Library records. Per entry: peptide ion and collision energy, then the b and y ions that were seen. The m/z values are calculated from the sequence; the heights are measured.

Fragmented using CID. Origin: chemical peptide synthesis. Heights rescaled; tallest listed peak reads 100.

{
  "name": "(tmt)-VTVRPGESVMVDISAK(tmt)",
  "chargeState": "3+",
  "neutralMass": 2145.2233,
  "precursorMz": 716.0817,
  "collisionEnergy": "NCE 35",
  "x": [329.239,343.232,376.276,430.286,431.266,447.313,484.790,528.306,529.355,534.345,546.320,577.840,643.360,647.429,654.358,685.456,692.895,731.395,750.408,762.456,806.950,850.466,858.979,861.524,885.985,909.503,992.565,1091.633,1154.673,1178.665,1285.714,1461.782,1499.809],
  "I": [3,2,14,2,1,9,10,6,3,16,2,4,14,41,3,8,14,3,100,16,12,11,4,9,5,18,5,2,2,4,1,1,2],
  "ann": ["b1","b4^2+","y1","b2","y6^2+","y2","b7^2+","b8^2+","b3","y3","y8^2+","b9^2+","b10^2+","y4","y10^2+","b4","b11^2+","y12^2+","b12^2+","y5","b13^2+","b14^2+","y14^2+","y6","b15^2+","y15^2+","y7","y8","b9","y9","b10","y12","b12"]
}

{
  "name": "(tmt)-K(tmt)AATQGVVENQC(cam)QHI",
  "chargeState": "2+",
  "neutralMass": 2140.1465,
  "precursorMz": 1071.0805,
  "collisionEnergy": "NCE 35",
  "x": [397.219,514.235,557.250,557.853,587.428,607.387,656.309,658.465,671.908,685.309,729.502,742.352,792.959,799.352,830.550,872.974,928.394,937.004,958.609,1005.533,1015.630,1027.463,1114.698,1126.531,1183.552,1213.767,1311.611,1342.809,1412.659,1456.852,1483.696,1554.733,1584.911,1744.942,1873.000],
  "I": [1,1,13,4,16,5,1,12,5,1,18,2,9,23,11,15,39,71,24,100,15,27,32,2,10,42,1,42,7,16,5,10,15,8,13],
  "ann": ["y3","y8^2+","y4","b7^2+","b1","b8^2+","y11^2+","b2","b9^2+","y5","b3","y13^2+","b11^2+","y6","b4","b12^2+","y7","b13^2+","b5","b14^2+","b6","y8","b7","y9","y10","b8","y11","b9","y12","b10","y13","y14","b11","b12","b13"]
}

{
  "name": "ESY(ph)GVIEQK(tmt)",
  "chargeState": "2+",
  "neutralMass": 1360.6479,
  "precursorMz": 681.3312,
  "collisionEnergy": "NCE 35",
  "x": [376.276,460.112,504.334,517.133,573.294,616.201,616.810,633.377,729.286,746.461,845.529,858.328,902.551,986.387],
  "I": [27,3,42,1,13,10,11,100,10,60,3,6,9,5],
  "ann": ["y1","b3","y2","b4","y7^2+","b5","y8^2+","y3","b6","y4","y5","b7","y6","b8"]
}

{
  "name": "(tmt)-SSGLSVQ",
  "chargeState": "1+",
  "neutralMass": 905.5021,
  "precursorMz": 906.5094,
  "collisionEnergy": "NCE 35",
  "x": [317.202,404.234,446.261,461.256,503.282,574.340,590.314,661.372,760.440],
  "I": [5,7,1,20,2,49,2,100,98],
  "ann": ["b1","b2","y4","b3","y5","b4","y6","b5","b6"]
}

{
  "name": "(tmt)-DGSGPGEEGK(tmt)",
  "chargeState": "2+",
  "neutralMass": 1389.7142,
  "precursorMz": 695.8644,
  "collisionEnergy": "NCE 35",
  "x": [345.197,374.706,376.276,402.219,433.297,489.251,523.769,546.272,562.340,643.325,691.382,748.404,829.389,845.457,902.478,958.432,989.510,1015.453,1046.532],
  "I": [59,3,14,12,72,32,3,39,44,17,2,8,40,47,41,51,12,11,100],
  "ann": ["b1","y5^2+","y1","b2","y2","b3","y9^2+","b4","y3","b5","y4","y5","b7","y6","y7","b8","y8","b9","y9"]
}

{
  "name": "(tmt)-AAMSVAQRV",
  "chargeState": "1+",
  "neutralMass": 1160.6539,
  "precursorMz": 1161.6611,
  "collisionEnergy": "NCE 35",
  "x": [372.244,402.246,473.283,503.285,572.352,590.317,659.383,689.385,760.422,790.424,861.461,888.481,1044.582],
  "I": [13,2,5,26,16,47,9,62,64,6,5,61,100],
  "ann": ["b2","y3","y4","b3","y5","b4","y6","b5","b6","y7","y8","b7","b8"]
}

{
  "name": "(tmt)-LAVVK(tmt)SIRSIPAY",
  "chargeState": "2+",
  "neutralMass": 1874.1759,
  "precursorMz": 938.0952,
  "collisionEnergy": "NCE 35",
  "x": [343.254,350.171,414.291,513.360,528.863,585.405,612.428,632.385,663.455,681.919,706.388,706.971,731.453,763.513,766.972,812.040,819.472,847.558,906.504,969.686,1056.718,1169.802,1263.762,1325.903,1362.831,1412.935,1461.899,1526.019,1532.936],
  "I": [7,4,13,10,18,1,4,2,24,2,9,61,2,100,4,9,9,52,21,5,5,5,12,1,13,1,7,19,10],
  "ann": ["b1","y3","b2","b3","b6^2+","b7^2+","b4","y9^2+","b8^2+","y10^2+","y6","b9^2+","y11^2+","b10^2+","y12^2+","b11^2+","y7","b12^2+","y8","b5","b6","b7","y9","b8","y10","b9","y11","b10","y12"]
}

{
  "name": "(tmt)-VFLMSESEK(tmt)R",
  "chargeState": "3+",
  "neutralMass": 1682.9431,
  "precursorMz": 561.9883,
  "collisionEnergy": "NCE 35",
  "x": [175.119,266.692,329.239,331.213,374.729,439.251,476.307,482.767,532.377,548.287,589.391,604.829,678.363,720.432,748.451,755.423,807.464,936.506,964.526,1023.538,1095.567,1152.581],
  "I": [13,92,19,10,79,4,25,8,13,46,44,12,100,33,8,73,13,27,6,4,4,15],
  "ann": ["y1","y2^2+","b1","y3^2+","y4^2+","y5^2+","b2","y6^2+","y2","y7^2+","b3","y8^2+","y9^2+","b4","y4","b9^2+","b5","b6","y6","b7","y7","b8"]
}

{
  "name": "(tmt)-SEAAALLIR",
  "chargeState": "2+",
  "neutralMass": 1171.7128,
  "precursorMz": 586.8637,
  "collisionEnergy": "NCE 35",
  "x": [175.119,288.203,317.202,328.726,364.245,401.287,446.245,514.371,517.282,656.445,659.356,727.482,772.440,856.525,885.524,998.608],
  "I": [18,7,12,3,2,6,38,8,34,27,68,51,95,23,100,38],
  "ann": ["y1","y2","b1","y6^2+","y7^2+","y3","b2","y4","b3","y6","b5","y7","b6","y8","b7","b8"]
}